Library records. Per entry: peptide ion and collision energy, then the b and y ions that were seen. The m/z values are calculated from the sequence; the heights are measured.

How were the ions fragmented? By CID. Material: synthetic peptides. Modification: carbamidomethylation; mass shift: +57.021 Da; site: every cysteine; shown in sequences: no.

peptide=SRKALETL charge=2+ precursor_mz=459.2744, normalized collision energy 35
    [132.102,20] (y(1))
    [233.150,475] (y(2))
    [244.140,91] (b(2))
    [278.682,51] (b(5)²⁺)
    [337.708,20] (y(6)²⁺)
    [343.203,182] (b(6)²⁺)
    [362.192,172] (y(3))
    [372.235,222] (b(3))
    [393.727,919] (b(7)²⁺)
    [415.758,61] (y(7)²⁺)
    [443.272,172] (b(4))
    [475.276,20] (y(4))
    [546.313,20] (y(5))
    [556.357,444] (b(5))
    [674.408,71] (y(6))
    [685.399,1000] (b(6))
    [786.447,71] (b(7))

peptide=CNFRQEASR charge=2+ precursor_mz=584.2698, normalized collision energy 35
    [175.119,150] (y(1))
    [262.151,150] (y(2))
    [275.081,200] (b(2))
    [333.188,700] (y(3))
    [373.699,100] (y(6)²⁺)
    [418.179,100] (b(6)²⁺)
    [422.149,150] (b(3))
    [447.233,200] (y(7)²⁺)
    [453.698,100] (b(7)²⁺)
    [462.231,250] (y(4))
    [497.214,100] (b(8)²⁺)
    [504.254,100] (y(8)²⁺)
    [578.250,700] (b(4))
    [590.289,150] (y(5))
    [706.309,150] (b(5))
    [746.390,100] (y(6))
    [835.352,1000] (b(6))
    [906.389,350] (b(7))
    [993.421,400] (b(8))

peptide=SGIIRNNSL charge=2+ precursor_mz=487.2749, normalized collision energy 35
    [219.134,137] (y(2))
    [258.145,373] (b(3))
    [333.177,20] (y(3))
    [371.229,177] (b(4))
    [378.212,59] (b(7)²⁺)
    [415.248,314] (y(7)²⁺)
    [421.728,1000] (b(8)²⁺)
    [443.759,39] (y(8)²⁺)
    [447.220,118] (y(4))
    [527.330,196] (b(5))
    [603.321,549] (y(5))
    [641.373,78] (b(6))
    [716.405,824] (y(6))
    [755.416,255] (b(7))
    [829.489,59] (y(7))
    [842.448,196] (b(8))

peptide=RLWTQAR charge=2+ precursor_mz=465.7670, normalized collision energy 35
    [175.119,667] (y(1))
    [246.156,111] (y(2))
    [270.192,167] (b(2))
    [374.215,167] (y(3))
    [378.711,111] (b(6)²⁺)
    [387.716,111] (y(6)²⁺)
    [456.272,500] (b(3))
    [475.262,278] (y(4))
    [557.319,278] (b(4))
    [661.342,1000] (y(5))
    [685.378,611] (b(5))
    [756.415,833] (b(6))
    [774.426,1000] (y(6))

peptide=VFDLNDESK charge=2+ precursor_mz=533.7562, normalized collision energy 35
    [234.145,40] (y(2))
    [247.144,220] (b(2))
    [362.171,140] (b(3))
    [363.187,40] (y(3))
    [410.688,30] (y(7)²⁺)
    [475.255,140] (b(4))
    [478.214,40] (y(4))
    [484.222,90] (y(8)²⁺)
    [589.298,20] (b(5))
    [592.257,150] (y(5))
    [704.325,20] (b(6))
    [705.341,150] (y(6))
    [820.368,1000] (y(7))
    [833.368,20] (b(7))
    [967.437,90] (y(8))

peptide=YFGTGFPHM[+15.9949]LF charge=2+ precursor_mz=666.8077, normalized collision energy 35
    [279.170,60] (y(2))
    [311.139,130] (b(2))
    [330.662,20] (y(5)²⁺)
    [368.160,50] (b(3))
    [404.197,10] (y(6)²⁺)
    [426.206,60] (y(3))
    [432.707,10] (y(7)²⁺)
    [454.208,270] (b(8)²⁺)
    [469.208,90] (b(4))
    [483.231,210] (y(8)²⁺)
    [511.742,60] (y(9)²⁺)
    [526.230,80] (b(5))
    [527.726,120] (b(9)²⁺)
    [563.265,70] (y(4))
    [584.268,1000] (b(10)²⁺)
    [585.276,290] (y(10)²⁺)
    [660.317,150] (y(5))
    [673.298,20] (b(6))
    [770.351,60] (b(7))
    [807.386,100] (y(6))
    [864.407,180] (y(7))
    [907.410,50] (b(8))
    [965.455,60] (y(8))
    [1022.476,390] (y(9))
    [1054.445,60] (b(9))
    [1167.529,90] (b(10))
    [1169.545,20] (y(10))

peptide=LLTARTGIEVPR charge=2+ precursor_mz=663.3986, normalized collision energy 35
    [227.175,30] (b(2))
    [272.172,150] (y(2))
    [357.219,10] (b(7)²⁺)
    [371.240,510] (y(3))
    [386.222,10] (y(7)²⁺)
    [399.260,10] (b(4))
    [464.272,20] (y(8)²⁺)
    [500.283,70] (y(4))
    [527.816,10] (b(10)²⁺)
    [550.315,80] (y(10)²⁺)
    [555.361,160] (b(5))
    [576.343,50] (b(11)²⁺)
    [606.857,40] (y(11)²⁺)
    [613.367,60] (y(5))
    [656.409,50] (b(6))
    [670.388,100] (y(6))
    [713.430,40] (b(7))
    [771.436,320] (y(7))
    [826.515,50] (b(8))
    [927.537,90] (y(8))
    [955.557,1000] (b(9))
    [1054.625,400] (b(10))
    [1099.622,10] (y(10))
    [1151.678,50] (b(11))

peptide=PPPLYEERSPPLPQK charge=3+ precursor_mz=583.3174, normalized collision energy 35
    [195.113,24] (b(2))
    [340.211,12] (y(6)²⁺)
    [372.224,120] (y(3))
    [405.250,12] (b(4))
    [461.777,60] (y(8)²⁺)
    [485.308,48] (y(4))
    [491.753,24] (b(8)²⁺)
    [526.298,337] (y(9)²⁺)
    [535.269,60] (b(9)²⁺)
    [568.313,36] (b(5))
    [632.322,24] (b(11)²⁺)
    [672.351,96] (y(11)²⁺)
    [679.414,24] (y(6))
    [688.864,337] (b(12)²⁺)
    [697.356,132] (b(6))
    [728.893,24] (y(12)²⁺)
    [737.390,24] (b(13)²⁺)
    [766.446,36] (y(7))
    [777.420,1000] (y(13)²⁺)
    [801.420,169] (b(14)²⁺)
    [826.398,470] (b(7))